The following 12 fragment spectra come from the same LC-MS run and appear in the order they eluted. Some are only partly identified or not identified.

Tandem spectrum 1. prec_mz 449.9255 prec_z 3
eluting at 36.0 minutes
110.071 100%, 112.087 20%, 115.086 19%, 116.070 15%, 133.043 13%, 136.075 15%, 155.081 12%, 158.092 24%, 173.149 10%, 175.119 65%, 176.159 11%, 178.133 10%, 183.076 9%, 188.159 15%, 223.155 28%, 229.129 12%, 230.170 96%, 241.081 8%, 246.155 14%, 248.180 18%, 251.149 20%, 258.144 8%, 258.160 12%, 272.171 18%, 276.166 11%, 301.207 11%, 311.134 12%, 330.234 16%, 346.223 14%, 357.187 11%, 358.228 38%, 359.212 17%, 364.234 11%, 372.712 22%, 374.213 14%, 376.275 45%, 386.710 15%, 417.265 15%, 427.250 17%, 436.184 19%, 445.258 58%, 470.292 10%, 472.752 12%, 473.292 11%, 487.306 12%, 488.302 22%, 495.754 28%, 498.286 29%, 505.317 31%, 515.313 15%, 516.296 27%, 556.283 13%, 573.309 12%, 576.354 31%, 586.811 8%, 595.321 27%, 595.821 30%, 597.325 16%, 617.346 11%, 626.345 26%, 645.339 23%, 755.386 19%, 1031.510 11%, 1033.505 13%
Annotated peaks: {"376.275": "y1 +K[+229.1629]", "505.317": "y2 +E", "576.354": "y3 +A", "359.212": "b1 +[+229.1629]-E", "515.313": "b2 +R", "258.160": "b2++", "386.710": "b4++ +QE", "487.306": "y2-H2O", "498.286": "b2-NH3", "626.345": "b3-NH3", "755.386": "b4-NH3", "112.087": "Imm-R-NH3", "230.170": "intact tag"}
Candidates:
1) [+229.1629]-ERQEAEK[+229.1629] (favoured, 80%)

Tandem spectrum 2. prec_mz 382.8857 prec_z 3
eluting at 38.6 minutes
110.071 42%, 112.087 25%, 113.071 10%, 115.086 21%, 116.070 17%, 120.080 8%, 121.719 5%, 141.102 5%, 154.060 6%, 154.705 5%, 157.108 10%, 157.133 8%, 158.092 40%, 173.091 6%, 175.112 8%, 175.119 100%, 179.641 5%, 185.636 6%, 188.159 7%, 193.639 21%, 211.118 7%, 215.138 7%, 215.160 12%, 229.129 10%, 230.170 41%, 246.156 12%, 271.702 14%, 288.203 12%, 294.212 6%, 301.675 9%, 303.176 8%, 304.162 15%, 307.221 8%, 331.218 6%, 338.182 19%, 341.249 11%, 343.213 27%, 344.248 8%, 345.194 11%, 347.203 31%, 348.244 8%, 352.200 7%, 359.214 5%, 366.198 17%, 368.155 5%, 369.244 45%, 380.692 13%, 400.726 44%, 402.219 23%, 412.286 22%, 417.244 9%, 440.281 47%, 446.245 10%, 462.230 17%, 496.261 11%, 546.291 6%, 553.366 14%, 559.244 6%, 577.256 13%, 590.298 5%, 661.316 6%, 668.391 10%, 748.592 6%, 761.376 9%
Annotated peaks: {"175.119": "y1 +R", "246.156": "y2 +A", "347.203": "y3 +T", "462.230": "y4 +D", "577.256": "y5 +D", "761.376": "y7 +AL", "193.639": "b1++ +[+229.1629]-R", "343.213": "b4++ +ALD", "400.726": "b5++ +D", "157.108": "y1-H2O", "158.092": "y1-NH3", "229.129": "y2-NH3", "559.244": "y5-H2O", "440.281": "b2-NH3", "553.366": "b3-NH3", "668.391": "b4-NH3", "173.091": "internal TA", "112.087": "Imm-R-NH3", "230.170": "intact tag"}
Candidates:
1) [+229.1629]-RALDDTAR (probable, 95%)
PTMs: a TMT 6/10/11-plex tag on the N-terminus | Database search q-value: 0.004 | Residues whose order the peaks leave open: A2-L3

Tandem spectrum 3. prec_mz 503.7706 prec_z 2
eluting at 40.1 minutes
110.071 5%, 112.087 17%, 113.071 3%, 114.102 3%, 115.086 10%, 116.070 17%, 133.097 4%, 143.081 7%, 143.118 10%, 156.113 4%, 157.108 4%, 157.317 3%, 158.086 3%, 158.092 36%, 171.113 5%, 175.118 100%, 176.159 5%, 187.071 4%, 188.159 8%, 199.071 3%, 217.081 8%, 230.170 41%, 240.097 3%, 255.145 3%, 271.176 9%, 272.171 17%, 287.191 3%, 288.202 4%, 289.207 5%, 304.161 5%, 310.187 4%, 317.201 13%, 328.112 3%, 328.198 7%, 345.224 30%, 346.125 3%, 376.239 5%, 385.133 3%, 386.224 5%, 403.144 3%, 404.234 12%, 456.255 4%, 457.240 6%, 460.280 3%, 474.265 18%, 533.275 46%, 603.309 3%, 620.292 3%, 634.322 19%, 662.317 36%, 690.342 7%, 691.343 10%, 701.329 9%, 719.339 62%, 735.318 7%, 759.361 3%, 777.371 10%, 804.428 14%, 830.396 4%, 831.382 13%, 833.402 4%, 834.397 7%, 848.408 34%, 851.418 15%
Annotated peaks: {"175.118": "y1 +R", "345.224": "y3 +AV", "474.265": "y4 +E", "603.309": "y5 +E", "690.342": "y6 +S", "317.201": "b1 +[+229.1629]-S", "404.234": "b2 +S", "533.275": "b3 +E", "662.317": "b4 +E", "157.108": "y1-H2O", "158.092": "y1-NH3", "328.198": "y3-NH3", "456.255": "y4-H2O", "457.240": "y4-NH3", "386.224": "b2-H2O", "289.207": "a1", "376.239": "a2", "634.322": "a4", "143.118": "internal AV-CO", "171.113": "internal AV", "199.071": "internal SE-H2O", "217.081": "internal SE", "328.112": "internal SEE-H2O", "346.125": "internal SEE", "112.087": "Imm-R-NH3", "230.170": "intact tag"}
Candidates:
1) [+229.1629]-SSEEAVR (favoured, 75%)

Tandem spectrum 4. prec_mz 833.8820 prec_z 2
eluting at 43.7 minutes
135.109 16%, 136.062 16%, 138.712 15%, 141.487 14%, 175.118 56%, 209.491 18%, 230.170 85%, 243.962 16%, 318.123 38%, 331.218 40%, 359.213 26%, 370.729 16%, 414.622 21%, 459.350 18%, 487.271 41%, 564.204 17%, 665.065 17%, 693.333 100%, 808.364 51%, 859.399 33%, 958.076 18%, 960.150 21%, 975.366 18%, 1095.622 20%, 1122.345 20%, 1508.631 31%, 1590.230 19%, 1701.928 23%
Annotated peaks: {"175.118": "y1 +R", "693.333": "y6", "808.364": "y7 +D", "359.213": "b1 +[+229.1629]-E", "487.271": "b2 +Q", "859.399": "b5 +EQD", "318.123": "y2-NH3", "331.218": "a1", "230.170": "intact tag"}
Candidates:
1) [+229.1629]-EQEQDDSTVAC[+57.0215]R (probable, 85%)
PTMs: a TMT 6/10/11-plex tag on the N-terminus and carbamidomethylation on C11 | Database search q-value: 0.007 | Residues whose order the peaks leave open: E3-D5, S7-C11

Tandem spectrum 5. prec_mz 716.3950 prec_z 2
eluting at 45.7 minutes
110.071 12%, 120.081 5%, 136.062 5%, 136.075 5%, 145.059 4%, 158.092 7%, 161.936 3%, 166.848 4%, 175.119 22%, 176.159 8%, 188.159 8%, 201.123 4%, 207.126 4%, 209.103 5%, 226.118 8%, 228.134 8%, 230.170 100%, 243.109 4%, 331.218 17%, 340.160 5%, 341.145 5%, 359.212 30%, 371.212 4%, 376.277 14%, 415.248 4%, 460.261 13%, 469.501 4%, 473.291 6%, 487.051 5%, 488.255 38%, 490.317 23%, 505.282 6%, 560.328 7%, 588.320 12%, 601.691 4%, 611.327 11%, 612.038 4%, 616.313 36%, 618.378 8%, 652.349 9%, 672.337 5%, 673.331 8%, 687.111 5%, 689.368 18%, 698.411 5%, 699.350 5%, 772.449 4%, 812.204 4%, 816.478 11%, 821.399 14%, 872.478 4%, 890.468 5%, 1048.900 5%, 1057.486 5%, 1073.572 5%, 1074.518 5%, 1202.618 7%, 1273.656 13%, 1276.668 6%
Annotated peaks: {"376.277": "y1 +K[+229.1629]", "490.317": "y2 +N", "618.378": "y3 +Q", "816.478": "y5 +TP", "1073.572": "y7 +EQ", "359.212": "b1 +[+229.1629]-E", "488.255": "b2 +E", "616.313": "b3 +Q", "473.291": "y2-NH3", "699.350": "b4-H2O", "331.218": "a1", "460.261": "a2", "588.320": "a3", "340.160": "internal PQN", "230.170": "intact tag"}
Candidates:
1) [+229.1629]-EEQTPQNK[+229.1629] (probable, 85%)
PTMs: a TMT 6/10/11-plex tag on the N-terminus and a TMT 6/10/11-plex tag on K8 | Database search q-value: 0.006 | Residues whose order the peaks leave open: T4-P5

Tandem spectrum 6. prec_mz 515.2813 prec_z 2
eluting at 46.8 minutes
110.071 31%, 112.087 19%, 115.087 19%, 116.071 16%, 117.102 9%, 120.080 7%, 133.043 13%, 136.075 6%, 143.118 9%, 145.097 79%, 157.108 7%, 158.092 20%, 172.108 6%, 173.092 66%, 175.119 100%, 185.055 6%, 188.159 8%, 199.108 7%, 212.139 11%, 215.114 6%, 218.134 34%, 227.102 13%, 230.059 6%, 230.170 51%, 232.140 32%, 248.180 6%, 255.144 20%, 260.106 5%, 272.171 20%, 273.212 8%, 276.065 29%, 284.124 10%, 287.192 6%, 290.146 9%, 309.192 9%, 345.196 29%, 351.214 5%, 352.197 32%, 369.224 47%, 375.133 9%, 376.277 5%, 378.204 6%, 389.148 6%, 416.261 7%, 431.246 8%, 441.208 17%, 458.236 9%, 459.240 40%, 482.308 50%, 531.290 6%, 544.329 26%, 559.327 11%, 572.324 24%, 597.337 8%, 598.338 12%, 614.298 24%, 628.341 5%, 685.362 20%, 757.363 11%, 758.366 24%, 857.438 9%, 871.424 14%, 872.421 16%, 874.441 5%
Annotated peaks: {"175.119": "y1 +R", "232.140": "y2 +G", "458.236": "y4 +PE", "685.362": "y6 +NI", "345.196": "b1 +[+229.1629]-D", "459.240": "b2 +N", "572.324": "b3 +I", "157.108": "y1-H2O", "158.092": "y1-NH3", "215.114": "y2-NH3", "441.208": "y4-NH3", "431.246": "a2", "544.329": "a3", "284.124": "internal PEG", "112.087": "Imm-R-NH3", "230.170": "intact tag"}
Candidates:
1) [+229.1629]-DNIPEGR (favoured, 70%)

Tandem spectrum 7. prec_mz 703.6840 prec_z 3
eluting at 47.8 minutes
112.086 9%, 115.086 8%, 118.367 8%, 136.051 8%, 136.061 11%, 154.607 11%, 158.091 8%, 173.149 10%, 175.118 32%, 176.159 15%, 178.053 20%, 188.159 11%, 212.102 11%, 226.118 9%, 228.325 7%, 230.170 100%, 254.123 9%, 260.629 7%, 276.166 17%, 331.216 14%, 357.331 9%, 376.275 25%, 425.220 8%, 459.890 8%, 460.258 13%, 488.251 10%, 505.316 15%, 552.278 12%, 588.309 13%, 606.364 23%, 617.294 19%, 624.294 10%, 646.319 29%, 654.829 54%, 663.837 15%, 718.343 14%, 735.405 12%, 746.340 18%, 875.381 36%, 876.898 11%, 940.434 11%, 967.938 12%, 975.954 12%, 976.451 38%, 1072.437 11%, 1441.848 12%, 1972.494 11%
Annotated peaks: {"376.275": "y1 +K[+229.1629]", "505.316": "y2 +E", "606.364": "y3 +T", "735.405": "y4 +E", "488.251": "b2 +[+229.1629]-EE", "617.294": "b3 +E", "746.340": "b4 +E", "875.381": "b5 +E", "331.216": "a1", "460.258": "a2", "718.343": "a4", "112.086": "Imm-R-NH3", "230.170": "intact tag"}
Candidates:
1) [+229.1629]-EEEEETNRQETEK[+229.1629] (secure, 98%)
PTMs: a TMT 6/10/11-plex tag on the N-terminus and a TMT 6/10/11-plex tag on K13 | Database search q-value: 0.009 | Residues whose order the peaks leave open: E1-E2, T6-Q9

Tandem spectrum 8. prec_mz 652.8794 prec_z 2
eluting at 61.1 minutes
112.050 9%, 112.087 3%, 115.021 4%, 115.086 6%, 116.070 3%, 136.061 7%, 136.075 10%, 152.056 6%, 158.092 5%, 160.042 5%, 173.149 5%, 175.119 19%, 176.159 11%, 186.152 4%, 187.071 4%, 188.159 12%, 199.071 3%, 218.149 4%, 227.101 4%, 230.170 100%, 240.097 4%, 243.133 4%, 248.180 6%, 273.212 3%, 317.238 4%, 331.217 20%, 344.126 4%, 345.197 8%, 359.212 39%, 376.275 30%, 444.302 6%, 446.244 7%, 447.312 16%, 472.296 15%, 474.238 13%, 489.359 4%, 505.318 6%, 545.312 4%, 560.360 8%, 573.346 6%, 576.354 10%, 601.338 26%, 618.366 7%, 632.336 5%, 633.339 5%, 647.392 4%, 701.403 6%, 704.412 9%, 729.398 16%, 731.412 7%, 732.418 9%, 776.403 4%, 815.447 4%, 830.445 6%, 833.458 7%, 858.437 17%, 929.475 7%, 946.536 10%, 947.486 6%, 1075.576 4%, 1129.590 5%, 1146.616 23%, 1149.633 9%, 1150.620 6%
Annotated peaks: {"376.275": "y1 +K[+229.1629]", "447.312": "y2 +A", "576.354": "y3 +E", "704.412": "y4 +Q", "833.458": "y5 +E", "946.536": "y6 +L", "359.212": "b1 +[+229.1629]-E", "472.296": "b2 +L", "601.338": "b3 +E", "729.398": "b4 +Q", "858.437": "b5 +E", "929.475": "b6 +A", "815.447": "y5-H2O", "331.217": "a1", "444.302": "a2", "573.346": "a3", "701.403": "a4", "830.445": "a5", "230.170": "intact tag"}
Candidates:
1) [+229.1629]-ELEQEAK[+229.1629] (probable, 90%)
PTMs: a TMT 6/10/11-plex tag on the N-terminus and a TMT 6/10/11-plex tag on K7 | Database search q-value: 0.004 | Residues whose order the peaks leave open: none

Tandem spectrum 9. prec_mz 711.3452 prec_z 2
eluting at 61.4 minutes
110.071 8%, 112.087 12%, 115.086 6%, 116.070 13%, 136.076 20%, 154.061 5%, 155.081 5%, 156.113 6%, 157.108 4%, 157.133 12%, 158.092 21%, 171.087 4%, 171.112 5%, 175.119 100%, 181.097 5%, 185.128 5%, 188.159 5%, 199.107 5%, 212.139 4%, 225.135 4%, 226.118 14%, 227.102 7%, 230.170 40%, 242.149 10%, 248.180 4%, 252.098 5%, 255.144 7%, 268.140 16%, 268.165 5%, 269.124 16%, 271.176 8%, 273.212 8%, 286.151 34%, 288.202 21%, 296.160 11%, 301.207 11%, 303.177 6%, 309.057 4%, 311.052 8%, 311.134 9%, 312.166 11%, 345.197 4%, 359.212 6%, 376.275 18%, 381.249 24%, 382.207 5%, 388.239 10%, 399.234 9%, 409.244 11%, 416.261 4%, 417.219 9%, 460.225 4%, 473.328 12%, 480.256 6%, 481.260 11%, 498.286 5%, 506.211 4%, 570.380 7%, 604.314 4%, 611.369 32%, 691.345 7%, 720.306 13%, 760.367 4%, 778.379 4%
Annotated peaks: {"175.119": "y1 +R", "417.219": "y3 +QN", "301.207": "b1 +[+229.1629]-A", "388.239": "b2 +S", "157.108": "y1-H2O", "158.092": "y1-NH3", "273.212": "a1", "112.087": "Imm-R-NH3", "230.170": "intact tag"}
Candidates:
1) [+229.1629]-ASPFEEDQNR (outside chance, 25%)

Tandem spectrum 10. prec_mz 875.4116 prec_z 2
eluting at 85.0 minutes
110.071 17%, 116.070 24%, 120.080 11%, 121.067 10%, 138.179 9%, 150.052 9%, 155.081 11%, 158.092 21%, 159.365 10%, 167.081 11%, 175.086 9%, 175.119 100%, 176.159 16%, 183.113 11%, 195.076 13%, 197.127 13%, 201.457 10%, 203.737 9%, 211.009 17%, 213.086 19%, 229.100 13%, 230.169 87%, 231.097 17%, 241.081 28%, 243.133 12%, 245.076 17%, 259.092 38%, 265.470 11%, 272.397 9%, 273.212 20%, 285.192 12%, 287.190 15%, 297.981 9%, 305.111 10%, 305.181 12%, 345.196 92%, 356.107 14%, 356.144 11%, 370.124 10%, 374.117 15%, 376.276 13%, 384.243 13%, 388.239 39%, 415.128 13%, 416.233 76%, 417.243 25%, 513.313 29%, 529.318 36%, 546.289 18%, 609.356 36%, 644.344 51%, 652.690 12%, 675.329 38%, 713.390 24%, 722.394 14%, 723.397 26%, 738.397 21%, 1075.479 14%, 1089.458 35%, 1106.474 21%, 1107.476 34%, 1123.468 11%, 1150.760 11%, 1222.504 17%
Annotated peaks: no assignments
Candidates: not identified

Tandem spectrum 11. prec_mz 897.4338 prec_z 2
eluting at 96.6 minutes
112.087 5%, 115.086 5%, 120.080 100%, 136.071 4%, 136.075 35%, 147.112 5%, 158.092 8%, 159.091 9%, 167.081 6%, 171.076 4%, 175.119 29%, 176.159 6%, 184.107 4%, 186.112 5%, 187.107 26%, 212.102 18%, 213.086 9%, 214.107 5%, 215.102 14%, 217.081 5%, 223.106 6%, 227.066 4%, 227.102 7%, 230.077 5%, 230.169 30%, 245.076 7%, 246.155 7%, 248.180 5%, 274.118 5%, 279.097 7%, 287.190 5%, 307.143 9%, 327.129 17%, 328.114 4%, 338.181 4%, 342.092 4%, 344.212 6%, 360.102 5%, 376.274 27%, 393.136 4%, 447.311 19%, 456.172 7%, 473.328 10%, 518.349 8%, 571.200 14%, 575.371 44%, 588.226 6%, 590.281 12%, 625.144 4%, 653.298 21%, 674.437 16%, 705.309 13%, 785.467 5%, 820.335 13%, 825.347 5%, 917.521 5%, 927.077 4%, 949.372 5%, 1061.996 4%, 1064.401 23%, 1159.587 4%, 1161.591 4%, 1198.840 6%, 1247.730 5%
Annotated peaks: no assignments
Candidates: no peptide assigned

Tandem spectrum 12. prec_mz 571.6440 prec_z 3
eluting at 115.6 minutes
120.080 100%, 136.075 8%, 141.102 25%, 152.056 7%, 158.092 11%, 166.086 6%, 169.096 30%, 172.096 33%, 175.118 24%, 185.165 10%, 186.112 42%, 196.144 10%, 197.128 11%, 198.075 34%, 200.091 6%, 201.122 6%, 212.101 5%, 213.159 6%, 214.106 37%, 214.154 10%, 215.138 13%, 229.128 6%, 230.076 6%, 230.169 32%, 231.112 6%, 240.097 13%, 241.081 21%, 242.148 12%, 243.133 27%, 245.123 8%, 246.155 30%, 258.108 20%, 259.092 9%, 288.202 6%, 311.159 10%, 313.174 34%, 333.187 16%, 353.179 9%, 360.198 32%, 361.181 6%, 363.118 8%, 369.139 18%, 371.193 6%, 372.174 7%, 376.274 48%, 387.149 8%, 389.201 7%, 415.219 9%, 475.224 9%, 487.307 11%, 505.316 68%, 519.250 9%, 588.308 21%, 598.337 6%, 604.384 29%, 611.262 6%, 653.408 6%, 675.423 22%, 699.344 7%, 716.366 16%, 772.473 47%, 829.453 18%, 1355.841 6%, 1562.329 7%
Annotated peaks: no assignments
Candidates: no peptide assigned

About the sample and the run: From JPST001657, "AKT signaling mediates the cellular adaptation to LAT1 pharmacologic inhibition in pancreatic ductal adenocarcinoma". Sample from Homo sapiens. The study asks how pancreatic cancer cells adapt to pharmacologic inhibition of the amino acid transporter LAT1. MIA PaCa-2 cells were treated with the LAT1 inhibitor JPH203, and a second experiment combined it with the AKT inhibitor MK-2206. Each experiment is one TMT-multiplexed set: the phosphoproteomics set was enriched by IMAC and run as several fractions, and the combination set was run as two runs. Sample details: strain: MIA PaCa-2; material: cells. The enzyme used for digestion was trypsin. MS/MS acquired on Q Exactive.